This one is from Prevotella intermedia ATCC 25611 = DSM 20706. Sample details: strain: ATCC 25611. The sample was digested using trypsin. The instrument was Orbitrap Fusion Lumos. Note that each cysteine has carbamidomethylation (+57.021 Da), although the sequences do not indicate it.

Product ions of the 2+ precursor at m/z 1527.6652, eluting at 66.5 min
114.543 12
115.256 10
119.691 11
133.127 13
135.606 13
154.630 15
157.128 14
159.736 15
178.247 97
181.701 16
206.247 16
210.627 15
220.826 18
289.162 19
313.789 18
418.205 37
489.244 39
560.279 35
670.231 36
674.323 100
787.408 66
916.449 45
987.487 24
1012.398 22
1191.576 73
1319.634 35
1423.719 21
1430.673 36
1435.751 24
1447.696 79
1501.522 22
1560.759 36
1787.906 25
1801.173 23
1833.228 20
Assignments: y2 at 289.162; y3 at 418.205; y4 at 489.244; y5 at 560.279; b6-NH3 at 670.231; y6 at 674.323; y7 at 787.408; y8 at 916.449; y9 at 987.487; y11 at 1191.576; y12 at 1319.634; y13-NH3 at 1430.673; y13 at 1447.696
Leading candidate: DNEVNDMMATMNQIQQGFAEINAAENR
Confidence in the match: 0.90
Competing matches: none
PTMs: none | Formula: C123H196N38O47S3 | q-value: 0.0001 | Observed mass: 3053.316 Da